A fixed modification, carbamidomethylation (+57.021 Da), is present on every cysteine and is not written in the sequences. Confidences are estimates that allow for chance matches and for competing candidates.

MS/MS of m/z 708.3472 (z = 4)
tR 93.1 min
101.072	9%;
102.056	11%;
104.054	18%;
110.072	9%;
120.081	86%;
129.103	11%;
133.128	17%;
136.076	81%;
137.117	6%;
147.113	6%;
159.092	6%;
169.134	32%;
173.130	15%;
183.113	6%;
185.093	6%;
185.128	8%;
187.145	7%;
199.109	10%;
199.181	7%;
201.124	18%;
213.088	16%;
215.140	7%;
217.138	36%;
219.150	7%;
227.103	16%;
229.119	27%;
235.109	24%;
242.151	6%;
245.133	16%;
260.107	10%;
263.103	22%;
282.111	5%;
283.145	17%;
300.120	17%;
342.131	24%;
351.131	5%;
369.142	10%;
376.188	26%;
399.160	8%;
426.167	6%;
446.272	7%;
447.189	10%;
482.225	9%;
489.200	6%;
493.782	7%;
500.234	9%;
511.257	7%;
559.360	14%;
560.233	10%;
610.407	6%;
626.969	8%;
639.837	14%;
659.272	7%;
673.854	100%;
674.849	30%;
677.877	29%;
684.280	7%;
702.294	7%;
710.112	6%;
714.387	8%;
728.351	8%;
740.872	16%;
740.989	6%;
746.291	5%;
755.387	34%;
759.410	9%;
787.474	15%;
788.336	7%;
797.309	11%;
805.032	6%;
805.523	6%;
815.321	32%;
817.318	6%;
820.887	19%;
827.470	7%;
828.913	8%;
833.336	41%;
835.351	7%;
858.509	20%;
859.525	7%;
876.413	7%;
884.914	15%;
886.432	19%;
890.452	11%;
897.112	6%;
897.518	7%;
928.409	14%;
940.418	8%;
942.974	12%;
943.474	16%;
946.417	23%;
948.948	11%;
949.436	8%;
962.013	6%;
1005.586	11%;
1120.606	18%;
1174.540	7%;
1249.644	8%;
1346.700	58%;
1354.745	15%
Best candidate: LMSDPDSSIIDFYPEDFAIDLNGKK - 0.99
PTMs: none | Theoretical neutral mass: 2829.3419 Da | Precursor mass error: +6.3 ppm | Explained intensity: 66% | From protein: 5'-3' exoribonuclease 2 (XRN2, Q9H0D6) | Protein positions: 617-641 | Protein's organism: Homo sapiens | Observed mass: 2829.360 Da | Order not shown by the fragments: L1-M2, S3-D4, P5-D6, I19-D20, N22-K24
Identified fragments:
- 673.854: y12++
- 120.081: imm(F)
- 136.076: imm(Y)
- 1346.700: y12
- 833.336: b8
- 217.138: a2
- 755.387: y13++
- 815.321: b8-H2O
- 229.119: internal ID
- 376.188: internal IDF
- 235.109: internal DF-CO
- 342.131: internal PED
- 946.417: b9
- 263.103: internal DF
- 858.509: y8
- 886.432: y15++
- 201.124: internal SI
- 1120.606: y10
- 104.054: imm(M)
- 300.120: internal SDP
- 245.133: b2
- 943.474: y16++ 13C
- 213.088: internal DP
- 227.103: internal PE
- 173.130: internal SI-CO
- 787.474: y7
- 928.409: b9-H2O
- 559.360: y5
- 942.974: y16++
- 129.103: y1-H2O
- 102.056: imm(E)
- 1005.586: y9
- 447.189: b4
- 199.109: internal PE-CO
- 560.233: internal PEDFA
- 500.234: internal PDSSI
- 185.128: internal AI
- 828.913: y14++
- 1249.644: y11
- 446.272: y4
- 1174.540: b11
- 659.272: b6
- 147.113: y1
- 426.167: internal DFY
- 185.093: internal DP-CO
- 183.113: internal SI-H2O
- 489.200: internal PEDF
- 282.111: internal SDP-H2O

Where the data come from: This sample is of Homo sapiens origin. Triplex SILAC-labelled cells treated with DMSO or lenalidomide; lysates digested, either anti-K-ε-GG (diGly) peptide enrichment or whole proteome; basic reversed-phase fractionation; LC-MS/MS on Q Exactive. The protease used was trypsin. For these spectra the fragmentation method was HCD.